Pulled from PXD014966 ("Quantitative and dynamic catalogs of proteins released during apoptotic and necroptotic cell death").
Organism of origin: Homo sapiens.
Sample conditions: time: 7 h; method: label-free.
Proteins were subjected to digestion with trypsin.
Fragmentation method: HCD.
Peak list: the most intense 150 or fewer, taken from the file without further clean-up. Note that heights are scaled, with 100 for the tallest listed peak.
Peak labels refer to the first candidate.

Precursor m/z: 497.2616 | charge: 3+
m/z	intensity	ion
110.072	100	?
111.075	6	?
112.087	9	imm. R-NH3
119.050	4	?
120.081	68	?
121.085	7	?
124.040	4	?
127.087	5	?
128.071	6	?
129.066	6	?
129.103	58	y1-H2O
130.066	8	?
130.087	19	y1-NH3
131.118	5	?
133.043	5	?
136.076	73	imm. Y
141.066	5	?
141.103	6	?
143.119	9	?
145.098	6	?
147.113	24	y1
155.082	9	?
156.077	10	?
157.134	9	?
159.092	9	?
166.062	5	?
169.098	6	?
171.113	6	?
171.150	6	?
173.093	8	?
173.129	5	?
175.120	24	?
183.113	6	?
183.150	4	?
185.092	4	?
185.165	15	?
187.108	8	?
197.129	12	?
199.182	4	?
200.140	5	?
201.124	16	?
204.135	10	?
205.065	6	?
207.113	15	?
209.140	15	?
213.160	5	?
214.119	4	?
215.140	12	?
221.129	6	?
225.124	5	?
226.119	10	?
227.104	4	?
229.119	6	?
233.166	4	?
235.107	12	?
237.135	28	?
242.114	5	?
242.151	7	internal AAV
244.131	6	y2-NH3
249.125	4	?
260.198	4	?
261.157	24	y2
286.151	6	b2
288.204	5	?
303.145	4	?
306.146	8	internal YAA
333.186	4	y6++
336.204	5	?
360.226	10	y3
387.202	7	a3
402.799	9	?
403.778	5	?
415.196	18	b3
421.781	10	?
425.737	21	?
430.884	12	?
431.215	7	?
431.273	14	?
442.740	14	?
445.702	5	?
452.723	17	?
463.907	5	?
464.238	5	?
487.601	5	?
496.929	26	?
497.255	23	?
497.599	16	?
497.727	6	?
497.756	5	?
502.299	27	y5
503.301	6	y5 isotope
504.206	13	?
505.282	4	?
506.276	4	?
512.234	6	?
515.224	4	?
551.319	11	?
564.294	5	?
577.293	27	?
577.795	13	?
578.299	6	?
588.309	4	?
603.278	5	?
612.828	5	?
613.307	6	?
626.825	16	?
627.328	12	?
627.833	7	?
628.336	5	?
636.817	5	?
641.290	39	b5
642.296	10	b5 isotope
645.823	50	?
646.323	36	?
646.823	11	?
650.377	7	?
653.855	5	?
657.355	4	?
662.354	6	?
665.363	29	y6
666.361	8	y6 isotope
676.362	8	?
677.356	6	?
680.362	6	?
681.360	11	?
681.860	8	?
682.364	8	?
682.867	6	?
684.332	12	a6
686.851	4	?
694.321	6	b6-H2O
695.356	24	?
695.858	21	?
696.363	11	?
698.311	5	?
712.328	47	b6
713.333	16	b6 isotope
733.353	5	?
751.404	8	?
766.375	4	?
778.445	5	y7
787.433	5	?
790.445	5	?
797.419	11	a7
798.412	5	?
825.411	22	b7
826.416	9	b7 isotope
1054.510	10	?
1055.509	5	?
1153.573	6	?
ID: REEPEALYAAVNK
ID confidence: 0.99
Mods: none | Elemental formula: C65H104N18O22 | Error: +3.8 ppm | Taxon: Homo sapiens | Precursor neutral mass: 1488.763 Da